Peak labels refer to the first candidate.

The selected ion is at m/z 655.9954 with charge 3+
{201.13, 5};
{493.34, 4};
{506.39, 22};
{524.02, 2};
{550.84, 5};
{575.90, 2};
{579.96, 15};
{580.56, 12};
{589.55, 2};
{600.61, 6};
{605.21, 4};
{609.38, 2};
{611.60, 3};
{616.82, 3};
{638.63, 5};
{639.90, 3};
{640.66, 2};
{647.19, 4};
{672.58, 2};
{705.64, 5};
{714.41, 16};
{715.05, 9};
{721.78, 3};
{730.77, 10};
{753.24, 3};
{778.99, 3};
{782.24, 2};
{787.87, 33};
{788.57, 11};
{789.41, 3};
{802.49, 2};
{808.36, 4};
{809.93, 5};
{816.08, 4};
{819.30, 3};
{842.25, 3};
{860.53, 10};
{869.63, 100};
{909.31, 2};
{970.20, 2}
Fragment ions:
- 506.39: y4
- 605.21: y5 +V
- 493.34: y8^2 +HDK
- 600.61: y10^2 +VD
- 714.41: y12^2 +DL
- 787.87: y13^2 +F
- 869.63: y14^2 +Y
- 579.96: y14^3
- 730.77: b12^2
- 860.53: y14-H2O^2
- 201.13: a2
Assignment: DIYFDLVDHDKVPSFR
Confidence: 99%
Next best: none
Formula: C91H132N22O27
Calculated mass: 1964.9632 Da
Error: +0.6 ppm
Share of listed intensity explained: 67%
Cleavages seen: 7 of 15
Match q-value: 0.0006
Residues whose order the peaks leave open: D1-I2, D5-L6, V7-D8, H9-K11, P13-R16

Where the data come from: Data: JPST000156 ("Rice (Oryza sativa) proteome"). Sample from Oryza sativa. Tryptic digests of cultured rice cell proteins, optionally fractionated by SCX or IEF; nanoLC-MS/MS on an LTQ Orbitrap hybrid ion trap-orbitrap. Sample conditions: material: undifferentiated cultured cells; extract: tryptic digest. The sample was digested using trypsin. Note that the instrument was LTQ Orbitrap. The fragment scans are low resolution (about ±0.5 m/z).